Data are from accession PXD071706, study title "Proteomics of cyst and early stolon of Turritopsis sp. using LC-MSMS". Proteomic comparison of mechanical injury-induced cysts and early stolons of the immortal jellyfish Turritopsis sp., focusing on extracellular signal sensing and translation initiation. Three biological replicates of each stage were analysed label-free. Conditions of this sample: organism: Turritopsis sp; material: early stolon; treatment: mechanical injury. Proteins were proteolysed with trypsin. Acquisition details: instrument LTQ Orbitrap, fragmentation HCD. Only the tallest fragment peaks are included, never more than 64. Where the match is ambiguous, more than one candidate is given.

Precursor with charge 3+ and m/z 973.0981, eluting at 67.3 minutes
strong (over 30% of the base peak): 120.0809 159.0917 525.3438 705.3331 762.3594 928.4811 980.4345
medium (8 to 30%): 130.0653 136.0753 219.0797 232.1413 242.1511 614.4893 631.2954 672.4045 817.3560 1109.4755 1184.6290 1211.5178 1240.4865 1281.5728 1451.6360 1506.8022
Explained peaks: y(2)+ 232.14; y(7)+ 705.33; y(8)+ 762.36; y(10)+ 980.43; y(11)+ 1109.48; y(13)+ 1281.57; y(6)-NH3+ 631.30; internal SM 219.08; immonium F 120.08; immonium Y 136.08; immonium W 159.09
Sequence: TPEYDDLFSGDPIWATESMGGMGLDGR [probable, 90%]
Modifications: none
Elemental formula: C126H185N31O45S2
Calculated monoisotopic mass: 2916.2582 Da
Precursor mass error: +4.9 ppm
Bonds covered: 6 of 26
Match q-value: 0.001
Measured neutral mass: 2916.272 Da